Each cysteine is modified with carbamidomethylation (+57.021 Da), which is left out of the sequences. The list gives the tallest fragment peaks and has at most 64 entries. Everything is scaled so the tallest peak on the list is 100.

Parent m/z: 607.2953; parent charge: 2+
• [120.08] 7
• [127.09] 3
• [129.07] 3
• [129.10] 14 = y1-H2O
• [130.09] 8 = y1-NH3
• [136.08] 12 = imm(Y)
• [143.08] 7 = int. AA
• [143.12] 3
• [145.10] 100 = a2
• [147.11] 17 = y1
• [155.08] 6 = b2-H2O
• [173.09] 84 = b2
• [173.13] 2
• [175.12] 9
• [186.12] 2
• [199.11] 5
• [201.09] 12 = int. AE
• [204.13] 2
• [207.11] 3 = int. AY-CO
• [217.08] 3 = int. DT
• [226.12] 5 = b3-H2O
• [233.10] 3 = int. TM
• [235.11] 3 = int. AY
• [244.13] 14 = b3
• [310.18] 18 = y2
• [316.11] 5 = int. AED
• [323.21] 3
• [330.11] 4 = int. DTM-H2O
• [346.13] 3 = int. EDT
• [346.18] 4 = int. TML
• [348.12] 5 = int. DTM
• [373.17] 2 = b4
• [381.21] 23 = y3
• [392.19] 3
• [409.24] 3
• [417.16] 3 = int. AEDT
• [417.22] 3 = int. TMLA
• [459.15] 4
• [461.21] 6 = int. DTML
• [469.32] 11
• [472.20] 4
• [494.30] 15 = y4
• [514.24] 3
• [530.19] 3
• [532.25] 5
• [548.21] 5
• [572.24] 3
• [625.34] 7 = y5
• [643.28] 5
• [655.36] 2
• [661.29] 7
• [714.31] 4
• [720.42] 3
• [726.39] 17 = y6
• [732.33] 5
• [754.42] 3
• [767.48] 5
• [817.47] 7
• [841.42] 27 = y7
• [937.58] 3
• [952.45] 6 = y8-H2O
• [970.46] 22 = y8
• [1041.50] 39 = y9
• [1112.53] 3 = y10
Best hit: TAAEDTMLAYK
How sure: tentative, 50%
Lower-ranked matches: TAAEDTMIAYK (tentative, 50%)
I/L variants: identical fragment masses.
Neutral mass: 1212.576 Da

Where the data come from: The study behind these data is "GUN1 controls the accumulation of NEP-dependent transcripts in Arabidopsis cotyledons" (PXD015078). The sample derives from Arabidopsis thaliana. Experimental condition: strain: Col-0; genotype: wild type; material: seedlings (cotyledons); treatment: none (no lincomycin); time: 6 days after sowing; extract: soluble protein fraction. Enzymatic digestion was performed using trypsin. Tandem mass spectra were obtained on Q Exactive.